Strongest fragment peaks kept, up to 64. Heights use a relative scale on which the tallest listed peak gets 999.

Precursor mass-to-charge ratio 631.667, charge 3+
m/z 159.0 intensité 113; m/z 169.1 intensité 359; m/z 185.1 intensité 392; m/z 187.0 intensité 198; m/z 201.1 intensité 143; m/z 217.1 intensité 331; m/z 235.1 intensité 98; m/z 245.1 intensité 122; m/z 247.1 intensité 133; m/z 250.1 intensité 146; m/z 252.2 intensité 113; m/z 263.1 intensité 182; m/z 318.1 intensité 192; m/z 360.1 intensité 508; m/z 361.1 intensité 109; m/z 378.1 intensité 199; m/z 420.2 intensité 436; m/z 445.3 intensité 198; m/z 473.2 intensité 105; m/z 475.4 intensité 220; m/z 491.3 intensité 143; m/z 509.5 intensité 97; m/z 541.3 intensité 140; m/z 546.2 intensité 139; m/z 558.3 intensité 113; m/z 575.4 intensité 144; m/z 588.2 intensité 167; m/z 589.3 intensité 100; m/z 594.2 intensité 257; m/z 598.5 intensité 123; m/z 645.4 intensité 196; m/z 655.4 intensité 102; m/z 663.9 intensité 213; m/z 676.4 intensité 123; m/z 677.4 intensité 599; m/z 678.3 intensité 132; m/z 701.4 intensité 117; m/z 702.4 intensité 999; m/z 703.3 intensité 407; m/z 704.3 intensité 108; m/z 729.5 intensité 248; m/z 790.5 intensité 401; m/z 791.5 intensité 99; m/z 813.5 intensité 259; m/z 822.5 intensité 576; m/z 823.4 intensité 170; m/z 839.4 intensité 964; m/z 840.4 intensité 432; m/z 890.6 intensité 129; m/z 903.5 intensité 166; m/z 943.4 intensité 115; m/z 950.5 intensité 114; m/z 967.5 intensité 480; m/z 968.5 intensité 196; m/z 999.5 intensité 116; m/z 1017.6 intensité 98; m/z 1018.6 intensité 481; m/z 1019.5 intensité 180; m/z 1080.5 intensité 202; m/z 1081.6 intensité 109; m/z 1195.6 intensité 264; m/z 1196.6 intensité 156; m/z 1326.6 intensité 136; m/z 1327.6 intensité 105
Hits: {"LK[Label:13C(6)15N(2)]GEMMDLQHGSLFLR[Label:13C(6)15N(4)]": "99%"}
PTMs: a heavy SILAC label on K2 and a heavy SILAC label on R16; Theoretical neutral mass: 1891.9767 Da; Matched intensity: 55%; Bond coverage: 13 of 15; Protein match: L-lactate dehydrogenase A chain (LDHA, P00338); Taxon: Homo sapiens; Order taken from the database: G3-E4, F14-L15
Peak identities:
y1: 185.1
y3: 445.3
y4: 558.3
y5: 645.4
y6: 702.4
y7: 839.4
y7++: 420.2
y8: 967.5
y9: 1080.5
y10: 1195.6
y10++: 598.5
y11: 1326.6
y11++: 663.9
y12++: 729.5
y14++: 822.5
y15++: 890.6
y15+++: 594.2
b2: 250.1
y8-NH3: 950.5
y8-H2O++: 475.4
y4-NH3 or y9++: 541.3
b7 or y14-H2O++: 813.5
y6 13C: 703.3
y7 13C: 840.4
y8 13C: 968.5
y9 13C: 1081.6
y10 13C: 1196.6
y11 13C: 1327.6

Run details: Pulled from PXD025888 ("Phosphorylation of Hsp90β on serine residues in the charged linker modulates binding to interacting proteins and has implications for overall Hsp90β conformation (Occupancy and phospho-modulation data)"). The biological material was derived from Homo sapiens. The instrument in this experiment was Orbitrap Fusion. The fragment scans are low resolution (about ±0.5 m/z).